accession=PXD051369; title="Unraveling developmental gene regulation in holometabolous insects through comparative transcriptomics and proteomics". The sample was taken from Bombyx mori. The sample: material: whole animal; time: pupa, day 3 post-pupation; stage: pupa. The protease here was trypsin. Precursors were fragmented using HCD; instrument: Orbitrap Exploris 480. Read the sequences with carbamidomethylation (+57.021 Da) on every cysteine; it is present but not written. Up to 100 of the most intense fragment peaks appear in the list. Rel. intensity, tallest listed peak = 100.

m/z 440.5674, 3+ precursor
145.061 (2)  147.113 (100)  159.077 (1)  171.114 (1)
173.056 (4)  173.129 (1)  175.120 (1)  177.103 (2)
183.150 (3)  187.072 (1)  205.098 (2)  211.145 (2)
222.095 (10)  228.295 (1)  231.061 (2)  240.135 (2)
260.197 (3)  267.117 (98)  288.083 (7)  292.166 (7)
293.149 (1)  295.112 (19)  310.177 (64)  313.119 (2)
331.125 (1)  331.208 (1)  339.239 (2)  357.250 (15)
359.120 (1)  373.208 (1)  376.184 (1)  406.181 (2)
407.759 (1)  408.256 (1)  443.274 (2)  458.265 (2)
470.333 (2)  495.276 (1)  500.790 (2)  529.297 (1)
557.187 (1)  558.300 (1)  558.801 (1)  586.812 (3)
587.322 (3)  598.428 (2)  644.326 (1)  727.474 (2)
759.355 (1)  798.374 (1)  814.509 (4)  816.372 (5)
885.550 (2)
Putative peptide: FGDDASEKIPLK
Certainty: 0.99
Close rivals: none close
PTMs: none
Elemental formula: C59H94N14O20
Monoisotopic mass: 1318.6769 Da
Explained intensity: 39%
Bonds covered: 11 of 11
Measured neutral mass: 1318.680 Da
Labelled peaks: 147.113 is y1, 260.197 is y2, 357.250 is y3, 470.333 is y4, 598.428 is y5, 727.474 is y6, 814.509 is y7, 407.759 is y7++, 885.550 is y8, 443.274 is y8++, 500.790 is y9++, 558.300 is y10++, 586.812 is y11++, 205.098 is b2, 339.239 is y3-H2O, 177.103 is a2, 288.083 is internal GDD, 359.120 is internal GDDA, 458.265 is internal SEKI, 408.256 is y7++ iso1, 558.801 is y10++ iso1